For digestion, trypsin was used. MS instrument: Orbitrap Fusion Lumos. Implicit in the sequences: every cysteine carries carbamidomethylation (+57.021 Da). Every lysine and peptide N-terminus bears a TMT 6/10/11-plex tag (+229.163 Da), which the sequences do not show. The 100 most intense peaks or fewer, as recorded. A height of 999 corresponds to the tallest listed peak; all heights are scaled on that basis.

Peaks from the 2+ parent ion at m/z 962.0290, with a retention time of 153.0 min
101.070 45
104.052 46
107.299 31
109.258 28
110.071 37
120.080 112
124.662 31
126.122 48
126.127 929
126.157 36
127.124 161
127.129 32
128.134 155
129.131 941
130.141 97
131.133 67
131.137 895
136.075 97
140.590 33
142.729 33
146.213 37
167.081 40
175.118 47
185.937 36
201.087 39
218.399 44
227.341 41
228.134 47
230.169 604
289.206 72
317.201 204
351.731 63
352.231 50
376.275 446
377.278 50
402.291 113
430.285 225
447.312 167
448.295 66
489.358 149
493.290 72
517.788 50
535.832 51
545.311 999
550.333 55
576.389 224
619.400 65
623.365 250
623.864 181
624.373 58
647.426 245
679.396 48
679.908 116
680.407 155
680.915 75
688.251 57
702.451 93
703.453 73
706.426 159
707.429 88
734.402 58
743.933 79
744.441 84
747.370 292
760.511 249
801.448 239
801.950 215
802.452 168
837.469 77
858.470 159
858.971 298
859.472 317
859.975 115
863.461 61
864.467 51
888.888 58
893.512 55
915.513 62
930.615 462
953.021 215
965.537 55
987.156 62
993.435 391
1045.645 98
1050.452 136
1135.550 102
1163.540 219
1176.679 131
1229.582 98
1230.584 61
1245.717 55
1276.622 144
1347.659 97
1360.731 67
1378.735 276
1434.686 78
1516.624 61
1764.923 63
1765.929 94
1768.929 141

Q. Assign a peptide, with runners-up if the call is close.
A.
1. SLN(+0.98)SDMDGILASLK (secure, 99%)

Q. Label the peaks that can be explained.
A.
376.275  y1 +K
489.358  y2 +L
576.389  y3 +S
647.426  y4 +A
760.511  y5 +L
930.615  y7 +GI
1045.645  y8 +D
1176.679  y9 +M
1378.735  y11 +SD
317.201  b1 +S
430.285  b2 +L
545.311  b3 +N(+0.98)
747.370  b5 +SD
993.435  b7 +MD
1050.452  b8 +G
1163.540  b9 +I
1276.622  b10 +L
1347.659  b11 +A
1434.686  b12 +S
1360.731  y11-H2O
289.206  a1
402.291  a2
1135.550  a9
953.021  p-H2O++
104.052  imm(M)
230.169  intact tag
126.122  reporter
126.127  reporter
127.124  reporter
127.129  reporter
128.134  reporter
129.131  reporter
130.141  reporter
131.133  reporter
131.137  reporter
377.278  y1 13C

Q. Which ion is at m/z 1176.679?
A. The annotation at m/z 1176.679 is y9, which stands for the last 9 residues (MDGILASLK), charge 1+.

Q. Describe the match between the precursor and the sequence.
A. Referenced to the computed m/z of 962.0291, the error is -0.1 ppm.